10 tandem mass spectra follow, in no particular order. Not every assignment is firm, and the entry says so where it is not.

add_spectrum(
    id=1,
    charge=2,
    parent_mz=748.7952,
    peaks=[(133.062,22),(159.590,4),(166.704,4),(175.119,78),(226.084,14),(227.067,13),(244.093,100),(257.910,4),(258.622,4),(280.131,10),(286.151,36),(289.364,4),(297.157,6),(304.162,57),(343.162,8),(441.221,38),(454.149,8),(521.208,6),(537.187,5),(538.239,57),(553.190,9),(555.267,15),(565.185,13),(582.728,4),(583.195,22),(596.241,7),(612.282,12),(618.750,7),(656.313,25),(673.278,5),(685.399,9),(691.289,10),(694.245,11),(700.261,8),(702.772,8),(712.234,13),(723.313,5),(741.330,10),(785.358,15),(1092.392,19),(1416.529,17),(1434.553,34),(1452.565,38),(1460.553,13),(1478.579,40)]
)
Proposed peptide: DQVSEEETNHER plus an aluminium ion in place of three protons (+23.958 Da), site not determined
Probability correct: 90%
Other candidates: none close
Source protein: Elongation factor Ts (tsf, P80700)
Marked peaks:
175.119 y1
226.084 b2-H2O
227.067 b2-NH3
244.093 b2
286.151 y2-H2O
304.162 y2
343.162 b3
441.221 y3
538.239 y4-NH3
555.267 y4
565.185 b5-H2O
583.195 b5
656.313 y5
691.289 y11^2
712.234 b6
785.358 y6

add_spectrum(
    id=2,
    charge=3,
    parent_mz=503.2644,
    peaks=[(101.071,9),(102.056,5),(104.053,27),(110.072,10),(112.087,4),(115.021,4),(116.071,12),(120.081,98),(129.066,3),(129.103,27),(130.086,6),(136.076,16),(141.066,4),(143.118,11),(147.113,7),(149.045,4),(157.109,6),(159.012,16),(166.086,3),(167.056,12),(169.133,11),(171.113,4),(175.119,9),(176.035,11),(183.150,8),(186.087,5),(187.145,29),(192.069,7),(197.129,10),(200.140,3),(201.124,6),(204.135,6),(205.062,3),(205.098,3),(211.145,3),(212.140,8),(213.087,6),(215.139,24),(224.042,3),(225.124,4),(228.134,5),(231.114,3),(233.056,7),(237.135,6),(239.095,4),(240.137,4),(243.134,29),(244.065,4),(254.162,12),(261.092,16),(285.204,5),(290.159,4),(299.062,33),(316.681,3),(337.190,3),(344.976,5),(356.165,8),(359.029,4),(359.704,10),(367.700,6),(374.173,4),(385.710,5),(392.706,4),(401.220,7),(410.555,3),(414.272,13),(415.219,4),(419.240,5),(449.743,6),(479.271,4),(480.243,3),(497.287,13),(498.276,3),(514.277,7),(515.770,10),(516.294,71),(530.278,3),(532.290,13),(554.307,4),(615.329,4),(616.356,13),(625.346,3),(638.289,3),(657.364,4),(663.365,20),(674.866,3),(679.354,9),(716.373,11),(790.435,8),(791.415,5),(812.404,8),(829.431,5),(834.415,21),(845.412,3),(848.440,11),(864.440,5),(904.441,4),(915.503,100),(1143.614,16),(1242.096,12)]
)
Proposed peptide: RKPDFGQFP(ox)RFP
Probability correct: 70%
Other candidates: none close
Marked peaks:
101.071 imm(Q)
112.087 imm(R-NH3)
116.071 y1
120.081 imm(F)
240.137 b4-H2O^2
285.204 b2
415.219 b7^2
419.240 y3
479.271 b4-H2O
480.243 b8-NH3^2
497.287 b4
514.277 y4-H2O
532.290 y4
679.354 y5
812.404 b7-NH3
829.431 b7
864.440 y7

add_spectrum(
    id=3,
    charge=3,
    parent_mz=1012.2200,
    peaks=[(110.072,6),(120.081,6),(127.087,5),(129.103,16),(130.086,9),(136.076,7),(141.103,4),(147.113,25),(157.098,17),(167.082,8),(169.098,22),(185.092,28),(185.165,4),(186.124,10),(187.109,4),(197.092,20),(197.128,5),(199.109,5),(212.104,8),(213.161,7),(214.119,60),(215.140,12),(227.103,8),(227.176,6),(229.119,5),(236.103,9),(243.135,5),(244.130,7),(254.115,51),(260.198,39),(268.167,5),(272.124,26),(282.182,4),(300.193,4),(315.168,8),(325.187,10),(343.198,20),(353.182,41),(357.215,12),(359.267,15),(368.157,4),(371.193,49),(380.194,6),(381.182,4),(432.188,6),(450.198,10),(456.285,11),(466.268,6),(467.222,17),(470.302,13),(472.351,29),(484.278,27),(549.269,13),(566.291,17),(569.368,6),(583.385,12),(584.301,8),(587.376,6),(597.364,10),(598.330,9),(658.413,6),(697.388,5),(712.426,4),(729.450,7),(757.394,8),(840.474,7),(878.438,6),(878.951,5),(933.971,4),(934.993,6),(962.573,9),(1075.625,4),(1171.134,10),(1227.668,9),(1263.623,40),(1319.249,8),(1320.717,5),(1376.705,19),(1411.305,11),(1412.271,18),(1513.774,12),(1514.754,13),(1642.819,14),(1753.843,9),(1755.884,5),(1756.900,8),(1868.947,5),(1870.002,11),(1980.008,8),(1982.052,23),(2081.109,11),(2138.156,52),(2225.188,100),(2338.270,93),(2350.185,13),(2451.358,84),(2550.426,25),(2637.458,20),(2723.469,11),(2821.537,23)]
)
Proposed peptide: IVSGLIESGTILSENTIAAEFSVSRSPVR isolated at M+2
Probability correct: 85%
Other candidates: none close
Source protein: Gluconate operon transcriptional repressor (gntR, P10585)
Marked peaks:
120.081 imm(F)
185.165 a2
186.124 y3^2
213.161 b2
282.182 b3-H2O
300.193 b3
357.215 b4
470.302 b5
583.385 b6
712.426 b7
1982.052 b20-NH3

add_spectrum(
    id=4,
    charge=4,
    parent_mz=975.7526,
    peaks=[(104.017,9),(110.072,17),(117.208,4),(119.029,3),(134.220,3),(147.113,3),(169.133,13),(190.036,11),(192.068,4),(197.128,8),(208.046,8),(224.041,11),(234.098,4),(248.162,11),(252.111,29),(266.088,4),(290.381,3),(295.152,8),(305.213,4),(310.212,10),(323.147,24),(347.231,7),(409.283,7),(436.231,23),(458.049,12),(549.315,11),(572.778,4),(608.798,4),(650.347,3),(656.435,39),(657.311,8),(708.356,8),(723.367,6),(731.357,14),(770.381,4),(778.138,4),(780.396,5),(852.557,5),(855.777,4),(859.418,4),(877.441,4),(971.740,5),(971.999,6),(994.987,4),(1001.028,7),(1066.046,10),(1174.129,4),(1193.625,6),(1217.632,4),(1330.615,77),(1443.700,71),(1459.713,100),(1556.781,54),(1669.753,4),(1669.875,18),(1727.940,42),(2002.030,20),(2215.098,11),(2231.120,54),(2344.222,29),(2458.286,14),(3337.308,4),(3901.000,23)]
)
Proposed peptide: GGHAIITADHGNADILITESGEPHTAH(ox)TTNPVPVIVTK
Probability correct: 10%
Other candidates: GGHAIITADHGNADILITESGEPH(ox)TAHTTNPVPVIVTK [10%]; GGHAIITADHGNADILITESGEP(ox)HTAHTTNPVPVIVTK [10%]
The site of the modification is ambiguous.
Marked peaks, taking the likeliest candidate:
110.072 imm(H)
147.113 y1
169.133 int(PV-CO)
197.128 int(PV)
234.098 b3-H2O
248.162 y2
252.111 b3
295.152 a4
310.212 int(PVI)
323.147 b4
347.231 y3
409.283 int(VPVI)
436.231 b5
549.315 b6
572.778 b12^2
656.435 y6
770.381 b16-NH3^2
852.557 y8
877.441 b18-NH3^2
1001.028 y19^2
1330.615 b14
1443.700 b15
1556.781 b16
1669.875 b17
1727.940 y16
2231.120 y21
2344.222 y22

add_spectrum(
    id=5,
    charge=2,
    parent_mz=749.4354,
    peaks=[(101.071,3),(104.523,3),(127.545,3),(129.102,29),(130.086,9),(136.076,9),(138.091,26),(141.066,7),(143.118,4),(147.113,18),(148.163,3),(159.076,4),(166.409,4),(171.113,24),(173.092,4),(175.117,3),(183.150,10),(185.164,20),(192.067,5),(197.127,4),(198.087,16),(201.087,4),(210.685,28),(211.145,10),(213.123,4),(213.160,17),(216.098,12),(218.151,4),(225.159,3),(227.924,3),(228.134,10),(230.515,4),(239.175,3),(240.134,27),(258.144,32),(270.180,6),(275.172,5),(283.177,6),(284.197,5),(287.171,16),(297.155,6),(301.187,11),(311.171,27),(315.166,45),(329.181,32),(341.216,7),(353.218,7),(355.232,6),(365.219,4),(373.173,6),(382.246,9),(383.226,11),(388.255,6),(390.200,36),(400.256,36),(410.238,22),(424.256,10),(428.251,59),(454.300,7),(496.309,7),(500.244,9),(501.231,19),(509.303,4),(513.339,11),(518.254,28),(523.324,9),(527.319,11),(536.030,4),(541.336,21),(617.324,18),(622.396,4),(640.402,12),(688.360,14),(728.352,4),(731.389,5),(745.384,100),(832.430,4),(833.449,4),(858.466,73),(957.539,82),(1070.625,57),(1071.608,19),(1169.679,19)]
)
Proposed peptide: unidentified

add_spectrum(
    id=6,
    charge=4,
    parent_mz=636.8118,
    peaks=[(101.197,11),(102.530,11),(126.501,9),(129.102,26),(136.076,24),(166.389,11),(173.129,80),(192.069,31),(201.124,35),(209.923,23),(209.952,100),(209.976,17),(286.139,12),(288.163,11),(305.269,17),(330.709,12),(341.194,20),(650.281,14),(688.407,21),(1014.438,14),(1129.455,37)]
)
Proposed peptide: VSKYPIISIEDGLDENDWEGHK
Probability correct: 90%
Other candidates: none close
Source protein: Enolase (eno, P37869)
Marked peaks:
129.102 y1-H2O
136.076 imm(Y)
286.139 int(DGL)
288.163 b5^2
341.194 y3
650.281 y11^2
688.407 b6
1014.438 y8
1129.455 y9

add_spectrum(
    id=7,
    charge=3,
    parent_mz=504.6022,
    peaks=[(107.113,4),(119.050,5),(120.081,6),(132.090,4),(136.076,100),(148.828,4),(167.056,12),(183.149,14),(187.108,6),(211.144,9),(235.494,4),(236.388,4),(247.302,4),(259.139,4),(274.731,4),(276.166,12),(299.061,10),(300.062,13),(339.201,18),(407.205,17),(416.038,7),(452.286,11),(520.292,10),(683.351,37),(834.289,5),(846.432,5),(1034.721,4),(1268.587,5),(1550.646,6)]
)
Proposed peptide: VDPIQLYYLMSR(me)
Probability correct: 40%
Other candidates: none close
Marked peaks:
136.076 imm(Y)
183.149 int(PI-CO)
187.108 a2
211.144 int(PI)
259.139 y2-NH3
276.166 y2
339.201 int(PIQ)
407.205 y3
452.286 int(PIQL)
520.292 y4
683.351 y5
846.432 y6

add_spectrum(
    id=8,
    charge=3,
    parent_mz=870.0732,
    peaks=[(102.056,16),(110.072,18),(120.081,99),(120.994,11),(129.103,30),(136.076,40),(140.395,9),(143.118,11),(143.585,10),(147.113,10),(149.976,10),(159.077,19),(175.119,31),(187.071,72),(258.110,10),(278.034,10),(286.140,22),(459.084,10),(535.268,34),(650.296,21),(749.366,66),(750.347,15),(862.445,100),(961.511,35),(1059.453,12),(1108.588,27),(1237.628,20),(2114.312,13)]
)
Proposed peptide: DAVDTSFTYNQQEFVIVDTAGMR isolated at M+1
Probability correct: 90%
Other candidates: none close
Source protein: GTPase Der (der, P50743)
Marked peaks:
102.056 imm(E)
120.081 imm(F)
136.076 imm(Y)
159.077 a2
175.119 y1
187.071 b2
258.110 int(QE)
286.140 b3
535.268 y5
650.296 y6
749.366 y7
862.445 y8
961.511 y9
1108.588 y10
1237.628 y11

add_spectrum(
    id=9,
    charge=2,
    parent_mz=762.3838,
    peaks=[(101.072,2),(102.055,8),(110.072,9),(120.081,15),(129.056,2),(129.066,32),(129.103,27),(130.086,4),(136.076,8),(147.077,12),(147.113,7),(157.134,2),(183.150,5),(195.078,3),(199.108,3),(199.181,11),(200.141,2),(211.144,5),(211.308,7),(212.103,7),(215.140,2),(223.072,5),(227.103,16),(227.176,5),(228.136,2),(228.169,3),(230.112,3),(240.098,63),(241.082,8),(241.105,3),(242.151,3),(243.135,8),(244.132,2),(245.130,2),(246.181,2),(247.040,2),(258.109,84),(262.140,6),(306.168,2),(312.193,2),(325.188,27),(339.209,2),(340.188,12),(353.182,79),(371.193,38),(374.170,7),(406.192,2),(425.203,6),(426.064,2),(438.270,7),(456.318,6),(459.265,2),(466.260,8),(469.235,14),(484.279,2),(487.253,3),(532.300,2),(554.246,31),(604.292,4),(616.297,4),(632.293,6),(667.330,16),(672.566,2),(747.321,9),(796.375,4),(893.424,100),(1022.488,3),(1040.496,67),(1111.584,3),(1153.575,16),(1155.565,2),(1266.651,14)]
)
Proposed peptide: unknown

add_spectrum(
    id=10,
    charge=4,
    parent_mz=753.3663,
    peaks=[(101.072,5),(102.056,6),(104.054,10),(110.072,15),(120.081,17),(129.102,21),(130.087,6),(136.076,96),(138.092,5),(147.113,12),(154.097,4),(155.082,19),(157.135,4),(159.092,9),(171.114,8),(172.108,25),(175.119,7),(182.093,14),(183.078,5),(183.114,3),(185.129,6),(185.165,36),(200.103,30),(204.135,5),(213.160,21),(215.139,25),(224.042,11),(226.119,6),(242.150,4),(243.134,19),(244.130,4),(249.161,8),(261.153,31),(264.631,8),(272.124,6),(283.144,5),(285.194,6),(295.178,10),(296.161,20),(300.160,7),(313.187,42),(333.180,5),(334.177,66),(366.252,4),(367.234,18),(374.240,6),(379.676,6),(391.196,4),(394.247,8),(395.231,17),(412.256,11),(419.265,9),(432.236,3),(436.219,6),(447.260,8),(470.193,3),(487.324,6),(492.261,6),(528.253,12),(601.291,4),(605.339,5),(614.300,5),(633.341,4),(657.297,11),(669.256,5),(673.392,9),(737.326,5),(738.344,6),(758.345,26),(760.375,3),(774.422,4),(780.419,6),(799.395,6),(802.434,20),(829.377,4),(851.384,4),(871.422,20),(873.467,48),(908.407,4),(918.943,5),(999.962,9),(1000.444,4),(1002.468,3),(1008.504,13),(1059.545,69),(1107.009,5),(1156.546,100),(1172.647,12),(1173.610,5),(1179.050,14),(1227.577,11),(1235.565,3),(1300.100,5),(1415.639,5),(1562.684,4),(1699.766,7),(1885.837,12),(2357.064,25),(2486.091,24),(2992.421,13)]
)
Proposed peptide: QALVIEGSDVLAN(deam)HFGMAPGMLTEHESR
Probability correct: 95%
Other candidates: none close
Source protein: Putative competence-damage inducible protein (cinA, P46323)
Marked peaks:
101.072 a1
102.056 imm(E)
104.054 imm(M)
110.072 imm(H)
120.081 imm(F)
155.082 int(PG)
157.135 int(AL-CO)
172.108 a2
175.119 y1
182.093 b2-H2O
183.078 b2-NH3
185.129 int(AL)
185.165 int(LV-CO)
200.103 b2
213.160 int(LV)
215.139 int(LT)
226.119 int(APG)
243.134 int(IE)
264.631 y4^2
285.194 a3
295.178 b3-H2O
296.161 b3-NH3
313.187 b3
379.676 y6^2
391.196 y3
394.247 b4-H2O
395.231 b4-NH3
412.256 b4
436.219 y7^2
528.253 y4
614.300 y11^2
657.297 y5
738.344 y20^3
758.345 y6
780.419 b8-H2O
829.377 y23^3
871.422 y7
918.943 b18-H2O^2
999.962 y18^2
1002.468 y8
1107.009 y20^2
1156.546 y10
1179.050 y22^2
1227.577 y11
1300.100 y24^2
1415.639 y13
1699.766 y15
1885.837 y17
2357.064 y22
2486.091 y23

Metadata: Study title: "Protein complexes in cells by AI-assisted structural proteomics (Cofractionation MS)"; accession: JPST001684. Organism of origin: Bacillus subtilis subsp. subtilis str. 168. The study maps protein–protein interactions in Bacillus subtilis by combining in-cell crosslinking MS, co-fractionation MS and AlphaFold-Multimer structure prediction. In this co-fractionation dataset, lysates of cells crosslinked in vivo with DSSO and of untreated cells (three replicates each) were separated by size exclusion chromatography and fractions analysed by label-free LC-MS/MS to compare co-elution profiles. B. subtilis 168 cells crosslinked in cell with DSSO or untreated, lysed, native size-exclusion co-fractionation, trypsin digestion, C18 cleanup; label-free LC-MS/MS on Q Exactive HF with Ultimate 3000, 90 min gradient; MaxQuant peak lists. Peptides were generated by digestion with trypsin.